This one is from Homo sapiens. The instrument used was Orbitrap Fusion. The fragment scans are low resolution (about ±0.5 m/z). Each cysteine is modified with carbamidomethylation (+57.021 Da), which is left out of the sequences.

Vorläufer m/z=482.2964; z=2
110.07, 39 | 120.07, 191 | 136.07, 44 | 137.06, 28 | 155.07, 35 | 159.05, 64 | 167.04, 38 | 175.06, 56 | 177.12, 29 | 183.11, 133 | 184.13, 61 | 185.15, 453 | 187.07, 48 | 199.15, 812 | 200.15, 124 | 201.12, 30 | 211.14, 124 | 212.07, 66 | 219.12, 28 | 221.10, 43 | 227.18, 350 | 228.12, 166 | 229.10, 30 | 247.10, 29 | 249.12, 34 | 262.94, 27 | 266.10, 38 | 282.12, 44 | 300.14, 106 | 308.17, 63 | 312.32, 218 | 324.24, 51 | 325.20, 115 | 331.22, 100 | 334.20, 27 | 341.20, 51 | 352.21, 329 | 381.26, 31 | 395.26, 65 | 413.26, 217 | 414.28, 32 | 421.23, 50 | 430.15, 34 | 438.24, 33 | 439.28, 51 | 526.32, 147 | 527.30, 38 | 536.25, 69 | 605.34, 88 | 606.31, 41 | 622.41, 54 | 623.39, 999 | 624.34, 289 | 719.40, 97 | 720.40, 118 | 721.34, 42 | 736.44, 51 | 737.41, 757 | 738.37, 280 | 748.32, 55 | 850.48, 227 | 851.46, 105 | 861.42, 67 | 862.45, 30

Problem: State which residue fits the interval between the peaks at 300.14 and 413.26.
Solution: Observed 113.12, residue mass 113.08, matched to leucine or isoleucine (L/I).

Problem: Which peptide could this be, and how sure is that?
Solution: ILNPLLDR(+10) [0.99]

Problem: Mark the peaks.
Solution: y5 (623.39), a2 (199.15), y6 (737.41), y1 (185.15), b2 (227.18), y5 isotope (624.34), y6 isotope (738.37), y7 (850.48), y5++ (312.32), y3 (413.26), y4 (526.32), y6-NH3 (720.40), y2 (300.14), y7 isotope (851.46), y6-H2O (719.40), y5-H2O (605.34), y3-H2O (395.26), b3-NH3 (324.24), b3 (341.20), b4-NH3 (421.23), y2-H2O (282.12), y6-NH3 isotope (721.34), y4 isotope (527.30), y1-H2O (167.04), b4 (438.24), y3 isotope (414.28)

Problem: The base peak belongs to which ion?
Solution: That's y5 at m/z 623.39, in other words the last 5 residues (PLLDR), charge 1+.

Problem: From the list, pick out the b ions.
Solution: b2, b3 and b4.